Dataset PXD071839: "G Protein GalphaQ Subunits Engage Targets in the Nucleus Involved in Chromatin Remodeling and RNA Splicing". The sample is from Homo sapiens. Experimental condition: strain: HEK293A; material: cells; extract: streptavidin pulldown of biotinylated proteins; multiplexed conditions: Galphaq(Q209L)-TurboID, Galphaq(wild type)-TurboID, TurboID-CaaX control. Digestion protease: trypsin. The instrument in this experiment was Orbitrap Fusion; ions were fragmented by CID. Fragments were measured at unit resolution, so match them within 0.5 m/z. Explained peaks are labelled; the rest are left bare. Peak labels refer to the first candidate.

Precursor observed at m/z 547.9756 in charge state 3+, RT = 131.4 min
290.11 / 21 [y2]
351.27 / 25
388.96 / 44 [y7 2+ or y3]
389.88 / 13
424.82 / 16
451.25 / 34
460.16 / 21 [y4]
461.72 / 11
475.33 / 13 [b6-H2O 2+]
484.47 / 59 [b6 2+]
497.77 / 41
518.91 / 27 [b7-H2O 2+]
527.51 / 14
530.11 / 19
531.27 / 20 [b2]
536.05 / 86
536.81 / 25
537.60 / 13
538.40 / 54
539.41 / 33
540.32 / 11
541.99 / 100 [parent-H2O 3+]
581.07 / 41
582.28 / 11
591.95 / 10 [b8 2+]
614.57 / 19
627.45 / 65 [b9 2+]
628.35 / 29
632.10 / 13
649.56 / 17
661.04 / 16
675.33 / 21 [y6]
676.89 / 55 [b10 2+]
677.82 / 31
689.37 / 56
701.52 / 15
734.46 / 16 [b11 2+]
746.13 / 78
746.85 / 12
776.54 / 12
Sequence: (+304.21)-LLTSFTSQAVDR
Certainty: confident, 99%
PTMs: a TMTpro tag on the N-terminus | Molecular formula: C66[13C]7H121N17[15N]2O23 | Calculated mass: 1640.9058 Da | Mass error: -0.5 ppm | Intensity explained: 39% | Backbone bonds with an ion: 6 of 11 | Protein match: Pericentrin (PCNT, O95613) | Species: Homo sapiens | Neutral mass: 1640.905 Da | Residues the ladder does not order: L1-L2, T3-T6, S7-Q8